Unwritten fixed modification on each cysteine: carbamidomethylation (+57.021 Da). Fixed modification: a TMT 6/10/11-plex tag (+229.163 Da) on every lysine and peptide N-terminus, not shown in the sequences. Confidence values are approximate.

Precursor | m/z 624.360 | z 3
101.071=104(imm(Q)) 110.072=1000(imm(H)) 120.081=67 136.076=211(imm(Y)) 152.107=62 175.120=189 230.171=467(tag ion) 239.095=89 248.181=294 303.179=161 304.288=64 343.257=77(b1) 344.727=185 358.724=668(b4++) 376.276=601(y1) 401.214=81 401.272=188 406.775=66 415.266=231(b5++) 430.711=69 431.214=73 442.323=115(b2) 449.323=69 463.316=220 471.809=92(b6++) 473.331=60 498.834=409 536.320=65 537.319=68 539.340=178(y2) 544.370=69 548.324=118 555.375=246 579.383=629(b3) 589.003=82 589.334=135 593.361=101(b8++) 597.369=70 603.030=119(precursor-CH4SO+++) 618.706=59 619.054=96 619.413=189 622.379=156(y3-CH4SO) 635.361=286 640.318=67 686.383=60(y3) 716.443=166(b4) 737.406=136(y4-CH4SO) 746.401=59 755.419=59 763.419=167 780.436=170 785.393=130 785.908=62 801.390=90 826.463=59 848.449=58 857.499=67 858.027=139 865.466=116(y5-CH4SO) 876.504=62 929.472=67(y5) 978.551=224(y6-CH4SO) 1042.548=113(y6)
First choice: LVHHILQDM[+15.9949]YK
Estimated probability: 99%
Modified residues: oxidation on M9 | Chemical formula: C80[13C]8H141N19[15N]2O21S | Calculated monoisotopic mass: 1870.0541 Da | Explained intensity: 53% | Backbone bonds with an ion: 9 of 10 | Neutral mass: 1870.058 Da | Order not fixed by the main ion series: Q7-D8
Looks chimeric with: KGPALAIQSGDK/3 at m/z 624.72, with y3 548.32, y4 635.36, y5 763.42, y6 876.50

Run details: The sample was prepared from Rattus norvegicus. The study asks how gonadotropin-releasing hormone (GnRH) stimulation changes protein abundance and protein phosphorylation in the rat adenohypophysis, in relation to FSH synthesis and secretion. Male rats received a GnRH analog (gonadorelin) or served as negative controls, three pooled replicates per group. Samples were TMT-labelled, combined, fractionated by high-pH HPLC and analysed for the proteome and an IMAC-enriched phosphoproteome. Conditions of this sample: material: adenohypophysis; multiplexed conditions: negative control and GnRH (gonadorelin) treated. Digested with trypsin. Instrument: Q Exactive HF; fragmentation: HCD.